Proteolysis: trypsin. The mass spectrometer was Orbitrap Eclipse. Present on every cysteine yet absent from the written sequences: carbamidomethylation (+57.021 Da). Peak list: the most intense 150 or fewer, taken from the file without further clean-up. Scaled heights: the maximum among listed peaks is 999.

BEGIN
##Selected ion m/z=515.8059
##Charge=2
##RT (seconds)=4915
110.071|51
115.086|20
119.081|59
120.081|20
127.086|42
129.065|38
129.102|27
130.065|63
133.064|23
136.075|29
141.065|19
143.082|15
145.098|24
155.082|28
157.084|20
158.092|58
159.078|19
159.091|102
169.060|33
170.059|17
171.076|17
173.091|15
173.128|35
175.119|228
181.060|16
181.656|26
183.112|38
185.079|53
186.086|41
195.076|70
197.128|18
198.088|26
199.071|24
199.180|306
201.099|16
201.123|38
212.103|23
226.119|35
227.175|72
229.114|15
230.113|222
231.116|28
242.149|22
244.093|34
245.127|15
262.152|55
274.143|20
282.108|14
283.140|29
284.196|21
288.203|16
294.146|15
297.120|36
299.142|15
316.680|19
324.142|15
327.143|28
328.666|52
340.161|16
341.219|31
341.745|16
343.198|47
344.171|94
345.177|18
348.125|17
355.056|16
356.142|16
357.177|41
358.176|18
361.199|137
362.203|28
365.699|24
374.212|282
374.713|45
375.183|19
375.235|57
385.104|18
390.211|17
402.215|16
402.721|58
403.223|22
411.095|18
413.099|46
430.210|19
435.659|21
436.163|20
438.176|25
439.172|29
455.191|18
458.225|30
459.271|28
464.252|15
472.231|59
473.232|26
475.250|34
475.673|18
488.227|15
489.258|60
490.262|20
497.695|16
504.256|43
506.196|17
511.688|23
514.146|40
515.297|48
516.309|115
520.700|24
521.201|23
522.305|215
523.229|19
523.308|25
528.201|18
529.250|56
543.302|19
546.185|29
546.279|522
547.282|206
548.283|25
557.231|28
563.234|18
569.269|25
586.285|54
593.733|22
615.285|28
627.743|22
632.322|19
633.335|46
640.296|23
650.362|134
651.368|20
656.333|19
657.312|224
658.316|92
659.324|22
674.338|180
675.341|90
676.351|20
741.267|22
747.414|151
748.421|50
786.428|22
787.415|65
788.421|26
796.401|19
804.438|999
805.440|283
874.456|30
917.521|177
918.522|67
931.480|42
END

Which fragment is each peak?
Imm-F at 120.081 | GP-CO internal at 127.086 | GP internal at 155.082 | y(1)-NH3 at 158.092 | LS-CO internal at 173.128 | y(1) at 175.119 | LS-H2O internal at 183.112 | a(2) at 199.180 | LS internal at 201.123 | PQ internal at 226.119 | b(2) at 227.175 | y(2)-NH3 at 245.127 | y(2) at 262.152 | GPQ internal at 283.140 | b(3) at 284.196 | y(5)-H2O^2 at 316.680 | y(6)-NH3^2 at 365.699 | y(6)^2 at 374.212 | y(6)^2 iso1 at 374.713 | y(3) at 375.235 | y(7)^2 at 402.721 | y(7)^2 iso1 at 403.223 | GPQF internal at 430.210 | y(4) at 522.305 | y(4) iso1 at 523.308 | y(5)-NH3 at 633.335 | y(5) at 650.362 | y(5) iso1 at 651.368 | y(6) at 747.414 | y(6) iso1 at 748.421 | y(7)-H2O at 786.428 | y(7)-NH3 at 787.415 | y(7)-NH3 iso1 at 788.421 | y(7) at 804.438 | y(7) iso1 at 805.440 | y(8) at 917.521 | y(8) iso1 at 918.522

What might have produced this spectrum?
  ILGPQFLSR	0.99